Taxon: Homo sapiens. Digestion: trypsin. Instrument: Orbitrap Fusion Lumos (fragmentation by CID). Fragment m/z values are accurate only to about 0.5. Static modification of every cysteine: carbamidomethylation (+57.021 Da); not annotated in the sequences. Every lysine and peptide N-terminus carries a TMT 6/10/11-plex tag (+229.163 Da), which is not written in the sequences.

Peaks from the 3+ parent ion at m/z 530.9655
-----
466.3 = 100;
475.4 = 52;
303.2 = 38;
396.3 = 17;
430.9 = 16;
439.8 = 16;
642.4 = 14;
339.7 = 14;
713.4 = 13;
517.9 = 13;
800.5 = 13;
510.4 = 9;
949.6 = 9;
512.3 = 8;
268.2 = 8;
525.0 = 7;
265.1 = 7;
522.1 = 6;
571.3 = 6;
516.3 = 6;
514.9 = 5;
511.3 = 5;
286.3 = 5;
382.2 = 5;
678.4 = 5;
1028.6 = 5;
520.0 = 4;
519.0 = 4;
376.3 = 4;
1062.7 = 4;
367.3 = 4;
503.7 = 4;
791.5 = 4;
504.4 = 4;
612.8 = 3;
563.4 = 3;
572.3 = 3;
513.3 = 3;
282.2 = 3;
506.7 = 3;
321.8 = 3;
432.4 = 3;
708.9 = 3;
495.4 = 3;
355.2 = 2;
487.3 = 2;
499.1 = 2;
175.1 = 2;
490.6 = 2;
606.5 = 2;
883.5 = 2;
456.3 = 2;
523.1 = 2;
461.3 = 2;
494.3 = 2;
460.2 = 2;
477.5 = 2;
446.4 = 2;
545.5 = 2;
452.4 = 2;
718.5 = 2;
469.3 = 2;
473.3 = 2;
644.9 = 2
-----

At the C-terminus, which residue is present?
R, arginine.

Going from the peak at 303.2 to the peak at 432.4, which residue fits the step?
The spacing comes out at 129.2. That corresponds to glutamate (E), residue mass 129.0.

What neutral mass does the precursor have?
It is 1589.875 Da, since (m/z − 1.00728) × 3 gives that value.

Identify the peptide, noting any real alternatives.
{"HPVDISAIPEQR": 0.99}

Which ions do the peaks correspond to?
b7-H2O++ (466.3), b7++ (475.4), y2 (303.2), b5++ (396.3), b6-H2O++ (430.9), b6++ (439.8), y5 (642.4), b4++ (339.7), y6 (713.4), y7 (800.5), b7 (949.6), y4-NH3 (512.3), y9++ (514.9), b4 (678.4), y9 (1028.6), b8 (1062.7), b1 (367.3), b5 (791.5), y11++ (612.8), b3 (563.4), y4-NH3 iso1 (513.3), b3++ (282.2), y5++ (321.8), y3 (432.4), b11++ (708.9), y1 (175.1)

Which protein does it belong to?
Lysine-specific demethylase 4B (KDM4B, O94953), residues 836 to 847.

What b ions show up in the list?
b1, b3, b4, b5, b6, b7, b8 and b11.

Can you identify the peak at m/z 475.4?
m/z 475.4: b7++, the first 7 residues (HPVDISA), charge 2+.